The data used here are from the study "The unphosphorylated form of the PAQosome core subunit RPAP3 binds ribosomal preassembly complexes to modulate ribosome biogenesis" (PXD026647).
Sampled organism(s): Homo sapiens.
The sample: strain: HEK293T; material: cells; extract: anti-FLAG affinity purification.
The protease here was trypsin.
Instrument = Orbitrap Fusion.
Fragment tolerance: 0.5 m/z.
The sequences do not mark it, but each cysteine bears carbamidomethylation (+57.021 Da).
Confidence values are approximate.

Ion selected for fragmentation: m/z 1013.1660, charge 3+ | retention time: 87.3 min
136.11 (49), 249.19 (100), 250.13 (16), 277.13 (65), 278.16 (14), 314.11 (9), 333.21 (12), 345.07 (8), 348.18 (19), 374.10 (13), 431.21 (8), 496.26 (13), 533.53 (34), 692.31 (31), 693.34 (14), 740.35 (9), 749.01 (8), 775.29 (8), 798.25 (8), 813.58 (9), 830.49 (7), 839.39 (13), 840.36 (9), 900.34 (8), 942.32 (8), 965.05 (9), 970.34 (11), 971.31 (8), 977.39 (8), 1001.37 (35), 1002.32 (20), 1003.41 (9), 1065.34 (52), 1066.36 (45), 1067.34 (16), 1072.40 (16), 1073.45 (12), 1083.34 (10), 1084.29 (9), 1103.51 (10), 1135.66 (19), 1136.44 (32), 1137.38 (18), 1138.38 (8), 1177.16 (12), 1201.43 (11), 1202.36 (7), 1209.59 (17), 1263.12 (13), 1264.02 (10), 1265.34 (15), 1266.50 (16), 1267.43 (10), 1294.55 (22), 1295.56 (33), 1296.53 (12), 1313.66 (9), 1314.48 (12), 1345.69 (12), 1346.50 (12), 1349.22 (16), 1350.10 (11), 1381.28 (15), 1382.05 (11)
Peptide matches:
  YLATGDFGGNLHIWNLEAPEM[Oxidation]PVYSVK (prob. 99%)
Modified residues: oxidation on M21; Formula: C140H205N33O41S; Error: +2.3 ppm; Matched intensity: 60%; Cleavages seen: 15 of 26; Organism: Homo sapiens; Precursor neutral mass: 3036.476 Da
Labelled peaks:
| m/z | ion |
|---|---|
| 136.11 | imm(Y) |
| 249.19 | a(2) |
| 277.13 | b(2) |
| 333.21 | y(3) |
| 348.18 | b(3) |
| 431.21 | b(4)-H2O |
| 496.26 | y(4) |
| 533.53 | y(9)++ |
| 692.31 | y(6) |
| 693.34 | y(6) iso1 |
| 740.35 | a(7) |
| 830.49 | b(15)++ |
| 839.39 | y(7) |
| 840.36 | y(7) iso1 |
| 942.32 | b(17)-H2O++ |
| 965.05 | y(16)++ |
| 1065.34 | y(9) |
| 1066.36 | y(9) iso1 |
| 1135.66 | y(20)++ |
| 1136.44 | y(10) |
| 1137.38 | y(10) iso1 |
| 1209.59 | y(21)++ |
| 1265.34 | y(11) |
| 1266.50 | y(22)++ |
| 1295.56 | y(23)++ |
| 1345.69 | y(24)++ |
| 1381.28 | y(25)++ |